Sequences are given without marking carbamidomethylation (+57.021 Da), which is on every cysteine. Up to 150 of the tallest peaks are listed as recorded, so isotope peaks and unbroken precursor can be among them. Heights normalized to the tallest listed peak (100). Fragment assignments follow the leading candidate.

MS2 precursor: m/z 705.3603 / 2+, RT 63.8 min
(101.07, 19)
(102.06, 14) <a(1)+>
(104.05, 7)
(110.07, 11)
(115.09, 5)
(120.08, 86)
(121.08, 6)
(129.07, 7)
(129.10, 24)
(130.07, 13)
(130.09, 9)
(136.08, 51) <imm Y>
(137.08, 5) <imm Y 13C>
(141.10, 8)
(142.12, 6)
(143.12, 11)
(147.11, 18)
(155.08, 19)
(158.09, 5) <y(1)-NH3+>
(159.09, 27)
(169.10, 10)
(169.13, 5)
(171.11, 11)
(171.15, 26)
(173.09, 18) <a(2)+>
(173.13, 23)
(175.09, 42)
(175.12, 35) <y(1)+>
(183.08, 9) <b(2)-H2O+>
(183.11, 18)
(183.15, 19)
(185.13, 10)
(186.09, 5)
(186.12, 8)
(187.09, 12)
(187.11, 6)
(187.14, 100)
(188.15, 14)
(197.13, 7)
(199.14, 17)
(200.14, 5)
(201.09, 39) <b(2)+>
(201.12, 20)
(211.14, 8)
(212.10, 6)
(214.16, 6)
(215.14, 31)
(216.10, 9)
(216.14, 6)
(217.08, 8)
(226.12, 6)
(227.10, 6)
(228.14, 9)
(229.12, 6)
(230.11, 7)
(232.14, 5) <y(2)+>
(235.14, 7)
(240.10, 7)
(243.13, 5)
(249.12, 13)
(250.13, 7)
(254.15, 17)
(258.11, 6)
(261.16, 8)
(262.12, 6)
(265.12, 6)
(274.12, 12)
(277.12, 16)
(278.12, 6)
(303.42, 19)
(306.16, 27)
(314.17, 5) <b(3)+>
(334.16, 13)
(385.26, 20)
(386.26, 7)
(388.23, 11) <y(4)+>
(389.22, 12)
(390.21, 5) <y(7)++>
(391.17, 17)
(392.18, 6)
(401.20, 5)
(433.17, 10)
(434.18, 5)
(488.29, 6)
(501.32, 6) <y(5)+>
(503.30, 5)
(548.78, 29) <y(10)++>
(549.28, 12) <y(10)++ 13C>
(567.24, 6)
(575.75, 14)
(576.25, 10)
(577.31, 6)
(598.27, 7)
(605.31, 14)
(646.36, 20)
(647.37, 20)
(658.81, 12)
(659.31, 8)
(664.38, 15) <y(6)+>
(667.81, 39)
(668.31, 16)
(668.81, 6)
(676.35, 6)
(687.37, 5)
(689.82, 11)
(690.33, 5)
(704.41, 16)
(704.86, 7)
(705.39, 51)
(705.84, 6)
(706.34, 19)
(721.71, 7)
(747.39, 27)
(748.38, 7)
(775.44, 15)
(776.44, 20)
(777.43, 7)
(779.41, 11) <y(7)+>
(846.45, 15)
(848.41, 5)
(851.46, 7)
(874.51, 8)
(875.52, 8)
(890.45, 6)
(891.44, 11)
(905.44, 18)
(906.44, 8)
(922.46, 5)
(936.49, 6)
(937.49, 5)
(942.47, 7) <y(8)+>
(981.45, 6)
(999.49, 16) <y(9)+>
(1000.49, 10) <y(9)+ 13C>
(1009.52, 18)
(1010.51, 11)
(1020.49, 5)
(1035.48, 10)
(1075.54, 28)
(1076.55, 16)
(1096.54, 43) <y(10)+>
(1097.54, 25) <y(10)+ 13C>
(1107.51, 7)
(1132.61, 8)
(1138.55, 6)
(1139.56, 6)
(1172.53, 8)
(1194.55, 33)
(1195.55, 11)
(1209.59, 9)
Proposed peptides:
  EALPGYDYIGVGR - 99%
Formula: C64H96N16O20
Precursor neutral mass: 1408.706 Da

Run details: Cleaved with trypsin. Method used for fragmentation: HCD.